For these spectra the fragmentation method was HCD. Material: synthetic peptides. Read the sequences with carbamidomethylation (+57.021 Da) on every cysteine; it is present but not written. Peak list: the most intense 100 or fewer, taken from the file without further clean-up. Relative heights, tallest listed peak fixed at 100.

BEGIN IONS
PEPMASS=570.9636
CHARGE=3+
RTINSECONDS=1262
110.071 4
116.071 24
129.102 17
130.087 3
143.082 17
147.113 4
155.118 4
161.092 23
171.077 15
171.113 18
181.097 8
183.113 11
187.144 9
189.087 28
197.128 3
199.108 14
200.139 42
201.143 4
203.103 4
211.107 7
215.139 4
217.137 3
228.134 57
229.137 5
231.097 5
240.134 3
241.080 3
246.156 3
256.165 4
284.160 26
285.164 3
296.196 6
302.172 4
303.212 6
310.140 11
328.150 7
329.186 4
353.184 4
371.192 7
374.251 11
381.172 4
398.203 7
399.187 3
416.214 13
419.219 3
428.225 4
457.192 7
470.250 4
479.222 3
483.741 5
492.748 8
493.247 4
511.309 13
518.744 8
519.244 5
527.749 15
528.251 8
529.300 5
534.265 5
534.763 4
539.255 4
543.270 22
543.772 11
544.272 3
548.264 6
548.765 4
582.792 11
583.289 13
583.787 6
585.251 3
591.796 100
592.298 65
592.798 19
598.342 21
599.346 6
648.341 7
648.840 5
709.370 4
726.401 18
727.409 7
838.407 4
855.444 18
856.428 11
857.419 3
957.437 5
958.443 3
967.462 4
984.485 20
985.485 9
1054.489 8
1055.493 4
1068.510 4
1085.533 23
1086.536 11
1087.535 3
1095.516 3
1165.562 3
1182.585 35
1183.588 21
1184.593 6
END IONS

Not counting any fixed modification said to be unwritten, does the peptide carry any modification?
Nope.

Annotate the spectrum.
147.11 [y1], 303.21 [y2], 374.25 [y3], 511.31 [y4], 598.34 [y5], 726.40 [y6], 855.44 [y7], 428.23 [y7^2], 984.49 [y8], 492.75 [y8^2], 1085.53 [y9], 543.27 [y9^2], 1182.59 [y10], 591.80 [y10^2], 648.34 [y11^2], 189.09 [b2], 302.17 [b3], 416.21 [b4], 529.30 [b5], 129.10 [y1-H2O], 130.09 [y1-NH3], 709.37 [y6-NH3], 419.22 [y7-H2O^2], 483.74 [y8-H2O^2], 1068.51 [y9-NH3], 534.27 [y9-H2O^2], 1165.56 [y10-NH3], 582.79 [y10-H2O^2], 583.29 [y10-NH3^2], 171.08 [b2-H2O], 284.16 [b3-H2O], 398.20 [b4-H2O], 399.19 [b4-NH3], 161.09 [a2], 171.11 [int PT-CO], 181.10 [int PT-H2O], 187.14 [int TL-CO], 197.13 [int TL-H2O], 199.11 [int PT], 200.14 [int LN-CO], 203.10 [int TE-CO], 215.14 [int TL], 228.13 [int LN], 231.10 [int TE], 310.14 [int PTE-H2O], 328.15 [int PTE], 457.19 [int PTEE], 585.25 [int PTEEQ], 110.07 [Imm-H], 201.14 [int LN-CO M+1], 229.14 [int LN M+1], 285.16 [b3-H2O M+1], 493.25 [y8^2 M+1], 534.76 [y9-H2O^2 M+1], 543.77 [y9^2 M+1], 544.27 [y9^2 M+2], 583.79 [y10-NH3^2 M+1], 592.30 [y10^2 M+1], 592.80 [y10^2 M+2], 599.35 [y5 M+1], 648.84 [y11^2 M+1], 727.41 [y6 M+1], 985.49 [y8 M+1], 1086.54 [y9 M+1], 1087.54 [y9 M+2], 1183.59 [y10 M+1], 1184.59 [y10 M+2]

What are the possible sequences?
STLNIPTEEQSHARK (confidence 99%)

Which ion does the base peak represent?
Assignment for m/z 591.796: y10^2, i.e. the last 10 residues (PTEEQSHARK), charge 2+.